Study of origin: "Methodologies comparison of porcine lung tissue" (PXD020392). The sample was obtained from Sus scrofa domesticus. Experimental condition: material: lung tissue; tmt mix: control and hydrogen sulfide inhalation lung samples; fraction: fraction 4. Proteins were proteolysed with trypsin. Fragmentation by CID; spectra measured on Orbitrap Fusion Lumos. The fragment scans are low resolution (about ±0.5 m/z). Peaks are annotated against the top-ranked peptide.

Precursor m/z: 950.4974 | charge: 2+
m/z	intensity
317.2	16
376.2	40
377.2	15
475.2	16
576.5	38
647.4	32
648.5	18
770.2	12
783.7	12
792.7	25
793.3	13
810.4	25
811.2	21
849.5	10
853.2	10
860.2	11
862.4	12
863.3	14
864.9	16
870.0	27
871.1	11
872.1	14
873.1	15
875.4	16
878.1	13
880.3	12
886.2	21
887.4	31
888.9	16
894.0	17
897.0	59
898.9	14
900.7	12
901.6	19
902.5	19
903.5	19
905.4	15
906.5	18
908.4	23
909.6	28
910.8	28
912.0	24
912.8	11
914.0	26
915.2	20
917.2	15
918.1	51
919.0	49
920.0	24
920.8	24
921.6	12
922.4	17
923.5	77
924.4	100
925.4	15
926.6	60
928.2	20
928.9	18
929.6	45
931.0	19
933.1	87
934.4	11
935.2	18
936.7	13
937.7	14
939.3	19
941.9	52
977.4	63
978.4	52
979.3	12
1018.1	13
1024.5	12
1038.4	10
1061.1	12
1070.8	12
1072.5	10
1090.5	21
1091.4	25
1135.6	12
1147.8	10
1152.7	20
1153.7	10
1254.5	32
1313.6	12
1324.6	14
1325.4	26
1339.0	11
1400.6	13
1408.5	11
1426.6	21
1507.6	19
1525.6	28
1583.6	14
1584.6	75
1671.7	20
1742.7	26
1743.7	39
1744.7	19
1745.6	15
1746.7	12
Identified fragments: y1 376.2; y2 475.2; y4 647.4; y5 810.4; y6 923.5; y8 1152.7; y12 1583.6; b1 317.2; b6 862.4; b7 977.4; b8 1090.5; b10 1324.6; y6-NH3 906.5; y8-NH3 1135.6; b8-H2O 1072.5; b11-NH3 1408.5; b12-NH3 1507.6; y3 or y8++ 576.5; precursor-H2O++ 941.9; y8 13C 1153.7
Best candidate: [TMT6plex]-SPSSC[Carbamidomethyl]NDLYATVK[TMT6plex] (99%)
PTMs: a TMT 6/10/11-plex tag on the N-terminus, carbamidomethylation on C5 and a TMT 6/10/11-plex tag on K13; Calculated monoisotopic mass: 1898.9814 Da; Explained intensity: 22%; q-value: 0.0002; Neutral mass: 1898.980 Da